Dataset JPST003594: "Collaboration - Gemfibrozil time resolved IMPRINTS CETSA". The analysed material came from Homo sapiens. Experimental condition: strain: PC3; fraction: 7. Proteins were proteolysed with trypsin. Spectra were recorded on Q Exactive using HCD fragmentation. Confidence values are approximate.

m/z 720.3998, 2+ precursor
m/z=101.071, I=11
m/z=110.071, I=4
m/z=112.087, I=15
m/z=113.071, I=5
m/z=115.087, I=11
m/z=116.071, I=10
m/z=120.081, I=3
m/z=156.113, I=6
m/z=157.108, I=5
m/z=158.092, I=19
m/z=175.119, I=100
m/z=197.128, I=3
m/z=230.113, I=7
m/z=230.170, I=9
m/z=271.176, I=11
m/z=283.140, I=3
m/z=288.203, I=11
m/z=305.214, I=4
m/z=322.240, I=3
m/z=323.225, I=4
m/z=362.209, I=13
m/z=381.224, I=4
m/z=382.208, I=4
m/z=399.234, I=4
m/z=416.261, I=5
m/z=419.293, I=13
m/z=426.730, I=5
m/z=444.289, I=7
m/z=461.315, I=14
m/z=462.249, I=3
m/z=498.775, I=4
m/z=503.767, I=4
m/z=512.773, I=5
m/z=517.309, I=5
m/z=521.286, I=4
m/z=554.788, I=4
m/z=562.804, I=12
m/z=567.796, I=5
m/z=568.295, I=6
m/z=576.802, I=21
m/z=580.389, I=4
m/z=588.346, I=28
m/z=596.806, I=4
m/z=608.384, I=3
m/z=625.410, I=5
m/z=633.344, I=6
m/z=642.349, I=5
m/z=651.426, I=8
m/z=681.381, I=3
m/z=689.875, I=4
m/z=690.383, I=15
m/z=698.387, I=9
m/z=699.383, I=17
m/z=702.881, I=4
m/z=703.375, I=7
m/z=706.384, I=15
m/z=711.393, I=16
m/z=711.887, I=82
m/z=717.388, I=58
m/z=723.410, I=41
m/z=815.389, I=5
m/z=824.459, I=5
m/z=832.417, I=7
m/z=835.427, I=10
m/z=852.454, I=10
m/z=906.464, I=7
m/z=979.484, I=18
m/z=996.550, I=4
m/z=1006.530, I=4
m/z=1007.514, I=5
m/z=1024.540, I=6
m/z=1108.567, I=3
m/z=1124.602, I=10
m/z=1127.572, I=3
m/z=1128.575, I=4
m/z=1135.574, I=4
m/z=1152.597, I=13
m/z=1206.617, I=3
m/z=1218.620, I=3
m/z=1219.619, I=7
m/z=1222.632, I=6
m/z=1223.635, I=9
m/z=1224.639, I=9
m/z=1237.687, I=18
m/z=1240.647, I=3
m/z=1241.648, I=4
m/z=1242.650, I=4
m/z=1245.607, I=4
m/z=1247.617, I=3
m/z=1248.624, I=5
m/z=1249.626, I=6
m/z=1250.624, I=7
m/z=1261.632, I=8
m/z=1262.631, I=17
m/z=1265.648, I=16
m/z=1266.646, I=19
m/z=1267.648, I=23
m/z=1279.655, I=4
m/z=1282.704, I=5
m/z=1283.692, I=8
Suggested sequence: [TMTpro]-RFDEATQLR (99%)
Modified residues: a TMTpro tag on the N-terminus
Molecular formula: C56[13C]7H103N17[15N]2O19
Mass error: -0.2 ppm
Intensity explained: 62%
Taxon: Homo sapiens
Peak labels: 175.119 (y1), 288.203 (y2), 416.261 (y3), 517.309 (y4), 588.346 (y5), 717.388 (y6), 832.417 (y7), 979.484 (y8), 461.315 (b1), 608.384 (b2), 723.410 (b3), 852.454 (b4), 426.730 (b4^2+), 462.249 (b5^2+), 1024.540 (b6), 512.773 (b6^2+), 1152.597 (b7), 576.802 (b7^2+), 633.344 (b8^2+), 157.108 (y1-H2O), 158.092 (y1-NH3), 271.176 (y2-NH3), 399.234 (y3-NH3), 699.383 (y6-H2O), 815.389 (y7-NH3), 706.384 (b3-NH3), 835.427 (b4-NH3), 906.464 (b5-NH3), 1006.530 (b6-H2O), 1007.514 (b6-NH3), 503.767 (b6-H2O^2+), 1135.574 (b7-NH3), 567.796 (b7-H2O^2+), 580.389 (a2), 824.459 (a4), 996.550 (a6), 1124.602 (a7), 711.393 (prec-H2O^2+), 711.887 (prec-NH3^2+), 230.113 (int(TQ)), 101.071 (immonium Q), 112.087 (immonium R-NH3), 120.081 (immonium F), 305.214 (tag ion), 568.295 (b7-H2O^2+ isotope)